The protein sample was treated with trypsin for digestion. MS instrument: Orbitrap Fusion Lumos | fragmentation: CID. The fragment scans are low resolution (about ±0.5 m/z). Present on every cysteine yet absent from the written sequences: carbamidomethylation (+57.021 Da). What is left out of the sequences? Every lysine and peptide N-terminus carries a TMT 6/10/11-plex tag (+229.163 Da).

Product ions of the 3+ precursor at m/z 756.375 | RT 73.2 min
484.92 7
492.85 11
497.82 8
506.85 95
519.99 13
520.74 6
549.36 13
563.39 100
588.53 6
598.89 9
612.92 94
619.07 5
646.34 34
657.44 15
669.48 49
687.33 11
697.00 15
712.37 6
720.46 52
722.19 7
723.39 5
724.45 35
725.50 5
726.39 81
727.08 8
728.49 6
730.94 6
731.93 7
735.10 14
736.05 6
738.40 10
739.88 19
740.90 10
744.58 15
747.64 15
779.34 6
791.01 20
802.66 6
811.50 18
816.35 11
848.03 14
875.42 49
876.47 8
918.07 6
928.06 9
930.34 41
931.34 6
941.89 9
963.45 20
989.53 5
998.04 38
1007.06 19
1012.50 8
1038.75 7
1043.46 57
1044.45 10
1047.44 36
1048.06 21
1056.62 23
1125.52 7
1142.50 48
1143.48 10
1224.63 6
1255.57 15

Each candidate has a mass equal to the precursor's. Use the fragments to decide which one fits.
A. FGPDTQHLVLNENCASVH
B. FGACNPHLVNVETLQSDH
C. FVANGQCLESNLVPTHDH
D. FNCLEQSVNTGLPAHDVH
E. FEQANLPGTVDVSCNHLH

Result: A, FGPDTQHLVLNENCASVH.

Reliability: secure
Peak labels: b8++ (563.39), b7++ (506.85), b9++ (612.92), b11++ (726.39), y9 (1043.46), b10++ (669.48), b6 (875.42), y10 (1142.50), y8 (930.34), b16-H2O++ (998.04), b4 (646.34), b17++ (1056.62), b12++ (791.01), b15++ (963.45), b16++ (1007.06), y14++ (811.50), y11 (1255.57), y12++ (697.00), b13++ (848.03), y7 (816.35), y6 (687.33), y10 iso1 (1143.48), y9 iso1 (1044.45), b14++ (928.06), b7 (1012.50), b6 iso1 (876.47), y8 iso1 (931.34), b9 (1224.63)